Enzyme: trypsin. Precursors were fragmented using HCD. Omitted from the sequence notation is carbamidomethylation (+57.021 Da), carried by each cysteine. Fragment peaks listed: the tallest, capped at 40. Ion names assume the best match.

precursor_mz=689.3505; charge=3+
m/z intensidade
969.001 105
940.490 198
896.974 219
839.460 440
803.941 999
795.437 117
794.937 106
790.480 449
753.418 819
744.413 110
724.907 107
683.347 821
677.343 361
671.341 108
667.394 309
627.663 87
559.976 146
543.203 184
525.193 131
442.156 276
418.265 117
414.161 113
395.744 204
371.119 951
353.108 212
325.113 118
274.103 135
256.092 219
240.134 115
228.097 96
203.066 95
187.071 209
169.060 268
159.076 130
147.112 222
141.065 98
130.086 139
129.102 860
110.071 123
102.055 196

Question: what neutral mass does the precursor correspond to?
2065.030 Da, i.e. (m/z − 1.00728) × 3.

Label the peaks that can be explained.
147.112 -> y1 +K, 418.265 -> y4 +TGL, 790.480 -> y7 +PFK, 395.744 -> y7^2, 667.394 -> y12^2, 724.907 -> y13^2 +D, 753.418 -> y14^2 +G, 803.941 -> y15^2 +T, 839.460 -> y16^2 +A, 896.974 -> y17^2 +D, 940.490 -> y18^2 +S, 969.001 -> y19^2 +G, 187.071 -> b2 +EG, 274.103 -> b3 +S, 129.102 -> y1-H2O, 130.086 -> y1-NH3, 744.413 -> y14-H2O^2, 794.937 -> y15-H2O^2, 169.060 -> b2-H2O, 256.092 -> b3-H2O, 371.119 -> b4-H2O, 442.156 -> b5-H2O, 543.203 -> b6-H2O, 102.055 -> a1, 159.076 -> a2, 683.347 -> precursor-H2O^3, 203.066 -> int SD, 795.437 -> y15-H2O^2 iso1

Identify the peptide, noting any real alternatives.
  EGSDATGDGTKEKPFKTGLK - firm